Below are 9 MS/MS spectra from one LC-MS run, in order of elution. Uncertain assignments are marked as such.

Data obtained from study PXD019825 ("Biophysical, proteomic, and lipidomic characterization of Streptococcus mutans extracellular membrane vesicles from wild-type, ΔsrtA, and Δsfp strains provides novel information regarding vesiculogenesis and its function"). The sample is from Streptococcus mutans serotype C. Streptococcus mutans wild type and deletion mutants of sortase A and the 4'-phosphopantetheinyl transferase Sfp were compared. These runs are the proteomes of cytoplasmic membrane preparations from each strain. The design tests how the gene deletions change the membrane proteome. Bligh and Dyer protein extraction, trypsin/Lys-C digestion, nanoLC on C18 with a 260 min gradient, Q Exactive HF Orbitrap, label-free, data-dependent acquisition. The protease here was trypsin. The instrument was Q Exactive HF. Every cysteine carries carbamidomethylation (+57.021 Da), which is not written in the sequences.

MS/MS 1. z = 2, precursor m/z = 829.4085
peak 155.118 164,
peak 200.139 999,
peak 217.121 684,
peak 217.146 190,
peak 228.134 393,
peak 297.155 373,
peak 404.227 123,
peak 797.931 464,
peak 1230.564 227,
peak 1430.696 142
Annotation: 200.139 is a2; 228.134 is b2; 297.155 is b3-H2O; 404.227 is y3; 1230.564 is y11; 1430.696 is y13
Leading candidate: NISLSGETTTSYWAK
How sure: low, 60%
Other contenders: -

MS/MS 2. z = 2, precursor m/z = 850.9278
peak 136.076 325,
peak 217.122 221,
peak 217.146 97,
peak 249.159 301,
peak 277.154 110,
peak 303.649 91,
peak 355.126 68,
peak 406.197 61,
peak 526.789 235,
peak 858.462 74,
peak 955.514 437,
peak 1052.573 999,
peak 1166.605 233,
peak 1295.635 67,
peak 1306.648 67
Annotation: 136.076 is imm(Y); 249.159 is a2; 277.154 is b2; 406.197 is b3; 526.789 is y9^2; 858.462 is y7; 955.514 is y8; 1052.573 is y9; 1166.605 is y10; 1295.635 is y11
Leading candidate: YLEENPPLNEDVIR
How sure: high, 90%
Other contenders: -
Cleavages seen: 6 of 13
Taxon: Streptococcus mutans
Order taken from the database: Y1-L2, L8-R14

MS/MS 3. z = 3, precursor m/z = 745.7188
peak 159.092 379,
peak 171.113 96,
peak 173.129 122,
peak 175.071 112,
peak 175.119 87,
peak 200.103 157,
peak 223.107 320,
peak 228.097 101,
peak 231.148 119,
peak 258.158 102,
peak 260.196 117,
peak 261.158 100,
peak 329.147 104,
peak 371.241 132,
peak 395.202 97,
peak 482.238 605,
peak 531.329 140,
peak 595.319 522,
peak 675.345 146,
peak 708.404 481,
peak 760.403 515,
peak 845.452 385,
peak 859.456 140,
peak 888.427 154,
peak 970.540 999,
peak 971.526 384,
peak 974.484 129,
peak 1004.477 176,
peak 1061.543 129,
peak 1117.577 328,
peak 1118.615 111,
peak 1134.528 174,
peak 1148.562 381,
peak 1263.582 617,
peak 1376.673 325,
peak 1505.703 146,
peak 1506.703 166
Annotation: 175.071 is int. SS; 175.119 is y1; 200.103 is int. AQ; 258.158 is b2-H2O; 261.158 is int. FL; 329.147 is int. AQE; 371.241 is b3-H2O; 395.202 is y3; 482.238 is y4; 531.329 is b5; 595.319 is y5; 708.404 is y6; 845.452 is y7; 859.456 is b8; 888.427 is y16^2; 1061.543 is y9; 1148.562 is y10; 1263.582 is y11; 1376.673 is y12; 1505.703 is y13; 1506.703 is y13+i
Leading candidate: KFLAAAQEIDSSEHLISGYR
How sure: very high, 99%
Other contenders: -
Cleavages seen: 13 of 19
Order taken from the database: K1-A4, A6-Q7, S12-E13, G18-Y19

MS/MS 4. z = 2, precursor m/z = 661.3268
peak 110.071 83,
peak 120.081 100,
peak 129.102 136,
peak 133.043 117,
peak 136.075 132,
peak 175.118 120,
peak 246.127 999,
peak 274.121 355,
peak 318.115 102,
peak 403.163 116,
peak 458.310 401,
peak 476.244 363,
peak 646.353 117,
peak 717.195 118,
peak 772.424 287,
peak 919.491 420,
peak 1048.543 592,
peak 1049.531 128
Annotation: 120.081 is imm(F); 133.043 is a1; 175.118 is y1; 246.127 is a2; 274.121 is b2; 403.163 is b3; 458.310 is y4; 772.424 is y7; 919.491 is y8; 1048.543 is y9
Leading candidate: CIEFAQDIGIR
How sure: high, 90%
Other contenders: -
Cleavages seen: 5 of 10
Order taken from the database: C1-I2, A5-D7, I8-I10

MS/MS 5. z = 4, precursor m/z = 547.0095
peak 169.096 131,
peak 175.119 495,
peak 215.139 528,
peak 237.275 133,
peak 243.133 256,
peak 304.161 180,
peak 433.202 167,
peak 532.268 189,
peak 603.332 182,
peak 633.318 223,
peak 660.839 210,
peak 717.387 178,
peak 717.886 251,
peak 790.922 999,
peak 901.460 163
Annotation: 175.119 is y1; 215.139 is a2; 243.133 is b2; 304.161 is y2; 433.202 is y3; 633.318 is y5
Leading candidate: EIAVCQFFYAADHLSEER
How sure: high, 90%
Other contenders: -
Cleavages seen: 5 of 17
Taxon: Streptococcus mutans
Order taken from the database: E1-I2, A3-H13, L14-S15

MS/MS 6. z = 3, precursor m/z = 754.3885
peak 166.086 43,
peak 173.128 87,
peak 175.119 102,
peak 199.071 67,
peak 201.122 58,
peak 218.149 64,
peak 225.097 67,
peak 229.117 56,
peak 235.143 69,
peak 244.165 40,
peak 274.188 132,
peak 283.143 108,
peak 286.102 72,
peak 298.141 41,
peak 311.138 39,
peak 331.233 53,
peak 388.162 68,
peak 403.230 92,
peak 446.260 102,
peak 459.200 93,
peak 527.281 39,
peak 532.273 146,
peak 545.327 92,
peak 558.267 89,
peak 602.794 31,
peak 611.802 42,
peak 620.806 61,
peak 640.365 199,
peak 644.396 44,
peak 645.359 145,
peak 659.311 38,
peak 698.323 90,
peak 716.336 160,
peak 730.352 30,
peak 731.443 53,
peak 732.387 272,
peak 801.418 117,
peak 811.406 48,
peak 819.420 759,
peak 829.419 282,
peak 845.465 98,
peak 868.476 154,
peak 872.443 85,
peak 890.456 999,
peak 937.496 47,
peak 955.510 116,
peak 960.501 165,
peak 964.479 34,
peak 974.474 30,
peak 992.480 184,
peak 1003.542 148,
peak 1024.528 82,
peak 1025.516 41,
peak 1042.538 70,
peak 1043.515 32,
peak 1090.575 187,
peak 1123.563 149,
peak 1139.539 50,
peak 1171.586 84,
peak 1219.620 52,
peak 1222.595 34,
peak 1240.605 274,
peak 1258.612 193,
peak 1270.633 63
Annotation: 173.128 is int. SI-CO; 175.119 is y1; 201.122 is int. SI; 229.117 is int. LD; 274.188 is y2; 298.141 is int. PEA; 403.230 is y3; 527.281 is b5; 532.273 is y4; 620.806 is b12-H2O^2; 640.365 is b6; 645.359 is y5; 732.387 is y6; 801.418 is y7-H2O; 811.406 is y15^2; 819.420 is y7; 868.476 is b8; 872.443 is y8-H2O; 890.456 is y8; 937.496 is b9-H2O; 955.510 is b9; 1003.542 is y9; 1024.528 is b10-H2O; 1025.516 is b10-NH3; 1042.538 is b10; 1090.575 is y10; 1171.586 is b11; 1219.620 is y11; 1240.605 is b12-H2O; 1258.612 is b12
Leading candidate: KPEATILDSSESIASSLEEVR
How sure: very high, 99%
Other contenders: -
Cleavages seen: 15 of 20
Taxon: Streptococcus mutans
Order taken from the database: K1-T5, L7-D8
Probable co-eluting peptide: SHYAVTGLYFYDNSVVDIAK (3+, m/z 754.71): 218.149 is y2; 225.097 is b2; 331.233 is y3; 388.162 is b3; 446.260 is y4; 459.200 is b4; 545.327 is y5; 558.267 is b5; 644.396 is y6; 659.311 is b6; 716.336 is b7; 829.419 is b8; 960.501 is y9; 992.480 is b9; 1123.563 is y10; 1270.633 is y11

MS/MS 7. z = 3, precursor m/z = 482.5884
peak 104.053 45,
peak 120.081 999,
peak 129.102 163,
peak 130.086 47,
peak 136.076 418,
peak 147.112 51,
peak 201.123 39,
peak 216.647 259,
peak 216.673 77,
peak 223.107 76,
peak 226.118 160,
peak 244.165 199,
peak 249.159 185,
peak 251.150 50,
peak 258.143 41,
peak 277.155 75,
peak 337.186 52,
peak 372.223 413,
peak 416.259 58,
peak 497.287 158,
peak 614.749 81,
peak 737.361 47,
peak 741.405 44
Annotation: 104.053 is imm(M); 120.081 is imm(F); 129.102 is y1-H2O; 130.086 is y1-NH3; 136.076 is imm(Y); 147.112 is y1; 226.118 is int. PQ; 249.159 is a2; 258.143 is y2-NH3; 277.155 is b2; 372.223 is y3; 737.361 is y6
Leading candidate: YLLAFTSFMPQK
How sure: high, 90%
Other contenders: -
Cleavages seen: 4 of 11
Taxon: Streptococcus mutans
Order taken from the database: Y1-L2, L3-T6, S7-M9, P10-Q11

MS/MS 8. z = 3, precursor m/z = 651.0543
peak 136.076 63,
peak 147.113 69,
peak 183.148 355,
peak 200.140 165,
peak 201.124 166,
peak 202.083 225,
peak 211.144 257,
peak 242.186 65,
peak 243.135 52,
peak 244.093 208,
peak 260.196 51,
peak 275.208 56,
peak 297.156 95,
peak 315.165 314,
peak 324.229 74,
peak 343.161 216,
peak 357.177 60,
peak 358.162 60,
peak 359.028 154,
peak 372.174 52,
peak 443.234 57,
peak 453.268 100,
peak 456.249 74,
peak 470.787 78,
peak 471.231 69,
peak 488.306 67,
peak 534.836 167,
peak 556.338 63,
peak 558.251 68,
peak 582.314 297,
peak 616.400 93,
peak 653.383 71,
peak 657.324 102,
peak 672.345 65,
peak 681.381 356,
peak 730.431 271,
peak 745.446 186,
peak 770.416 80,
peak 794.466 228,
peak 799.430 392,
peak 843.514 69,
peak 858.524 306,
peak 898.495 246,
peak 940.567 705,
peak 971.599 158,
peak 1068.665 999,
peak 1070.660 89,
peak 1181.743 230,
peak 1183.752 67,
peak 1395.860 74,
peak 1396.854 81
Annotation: no ion series assigned
Leading candidate: none found

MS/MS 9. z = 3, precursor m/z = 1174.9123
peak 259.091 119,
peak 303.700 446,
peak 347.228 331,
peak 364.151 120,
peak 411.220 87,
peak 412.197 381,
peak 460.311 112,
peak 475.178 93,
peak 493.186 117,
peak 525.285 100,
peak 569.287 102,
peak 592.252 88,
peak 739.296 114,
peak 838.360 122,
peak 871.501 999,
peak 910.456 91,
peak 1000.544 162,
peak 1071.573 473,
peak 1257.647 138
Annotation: 259.091 is int. EE; 347.228 is y3; 364.151 is b3; 411.220 is int. PELA; 412.197 is int. PWQ; 460.311 is y4; 475.178 is b4-H2O; 493.186 is b4; 569.287 is int. PELAAS; 592.252 is b5; 838.360 is b7-H2O; 871.501 is y7; 1000.544 is y8; 1071.573 is y9; 1257.647 is y10
Leading candidate: SFEEVTYPELAASIVEVDTANWAEPWQILSK
How sure: high, 90%
Other contenders: -
Cleavages seen: 9 of 30
Order taken from the database: S1-E3, T6-N21, P25-Q27, L29-K31